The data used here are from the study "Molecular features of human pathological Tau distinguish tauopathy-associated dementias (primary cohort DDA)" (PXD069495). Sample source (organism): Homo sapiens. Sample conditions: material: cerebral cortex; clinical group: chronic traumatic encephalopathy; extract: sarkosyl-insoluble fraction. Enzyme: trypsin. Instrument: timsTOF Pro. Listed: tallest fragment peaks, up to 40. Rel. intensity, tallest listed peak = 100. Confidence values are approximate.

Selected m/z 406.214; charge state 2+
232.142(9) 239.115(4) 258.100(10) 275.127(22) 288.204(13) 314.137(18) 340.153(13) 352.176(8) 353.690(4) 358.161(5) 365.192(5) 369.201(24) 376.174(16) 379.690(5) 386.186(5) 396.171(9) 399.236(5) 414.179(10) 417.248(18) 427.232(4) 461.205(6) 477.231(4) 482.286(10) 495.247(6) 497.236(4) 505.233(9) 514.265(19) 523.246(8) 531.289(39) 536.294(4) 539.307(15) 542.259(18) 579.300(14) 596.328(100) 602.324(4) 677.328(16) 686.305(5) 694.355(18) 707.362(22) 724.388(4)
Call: SQGGIHGR
Estimated probability: 0.99
Close rivals: none in contention
PTMs: none | Formula: C32H54N14O11 | Bond coverage: 6 of 7 | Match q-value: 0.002 | Precursor neutral mass: 810.413 Da | Specificity: one end was not made by the enzyme | Stretches of unproven order: G7-R8
Peaks accounted for:
232.142(9)[y(2)+] 239.115(4)[unassigned] 258.100(10)[unassigned] 275.127(22)[unassigned] 288.204(13)[unassigned] 314.137(18)[unassigned] 340.153(13)[unassigned] 352.176(8)[y(3)-NH3+] 353.690(4)[unassigned] 358.161(5)[unassigned] 365.192(5)[internal GGIH] 369.201(24)[y(3)+] 376.174(16)[unassigned] 379.690(5)[unassigned] 386.186(5)[unassigned] 396.171(9)[unassigned] 399.236(5)[unassigned] 414.179(10)[unassigned] 417.248(18)[unassigned] 427.232(4)[unassigned] 461.205(6)[unassigned] 477.231(4)[unassigned] 482.286(10)[y(4)+] 495.247(6)[unassigned] 497.236(4)[unassigned] 505.233(9)[unassigned] 514.265(19)[unassigned] 523.246(8)[unassigned] 531.289(39)[unassigned] 536.294(4)[unassigned] 539.307(15)[y(5)+] 542.259(18)[unassigned] 579.300(14)[y(6)-NH3+] 596.328(100)[y(6)+] 602.324(4)[unassigned] 677.328(16)[unassigned] 686.305(5)[unassigned] 694.355(18)[unassigned] 707.362(22)[y(7)-NH3+] 724.388(4)[y(7)+]